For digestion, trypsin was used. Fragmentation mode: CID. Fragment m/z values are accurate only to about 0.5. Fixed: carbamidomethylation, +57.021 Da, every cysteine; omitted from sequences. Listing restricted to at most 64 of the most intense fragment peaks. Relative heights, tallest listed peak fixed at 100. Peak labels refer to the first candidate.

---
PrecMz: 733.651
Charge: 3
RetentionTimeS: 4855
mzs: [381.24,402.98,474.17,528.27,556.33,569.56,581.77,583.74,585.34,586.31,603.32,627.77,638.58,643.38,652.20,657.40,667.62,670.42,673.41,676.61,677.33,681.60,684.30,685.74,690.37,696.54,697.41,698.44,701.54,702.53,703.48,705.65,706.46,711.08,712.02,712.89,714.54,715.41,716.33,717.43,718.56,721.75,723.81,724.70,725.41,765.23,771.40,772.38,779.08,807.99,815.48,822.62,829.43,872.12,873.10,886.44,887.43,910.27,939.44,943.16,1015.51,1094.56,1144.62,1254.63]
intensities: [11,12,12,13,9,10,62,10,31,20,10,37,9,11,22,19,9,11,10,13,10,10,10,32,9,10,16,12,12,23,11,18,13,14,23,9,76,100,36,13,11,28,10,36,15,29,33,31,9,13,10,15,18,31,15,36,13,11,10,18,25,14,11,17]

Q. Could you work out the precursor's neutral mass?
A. It comes to 2197.931 Da, via (m/z − 1.00728) × 3.

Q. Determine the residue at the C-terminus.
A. That is lysine (K).

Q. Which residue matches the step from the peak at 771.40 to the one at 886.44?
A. A difference of 115.04 is observed; it matches aspartate (D), residue mass 115.03.

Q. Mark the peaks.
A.
381.24 y3
585.34 y5
771.40 y7
886.44 y8
1015.51 y9
1144.62 y10
685.74 y12^2+
779.08 y14^2+
822.62 y15^2+
943.16 y18^2+
556.33 b6
643.38 b7
829.43 b9
657.40 b13^2+
807.99 b16^2+
697.41 y6-17
887.43 y8 13C

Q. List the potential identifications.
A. GEKGPSSEGPEEEDGEGFSFK
Probability correct: 0.99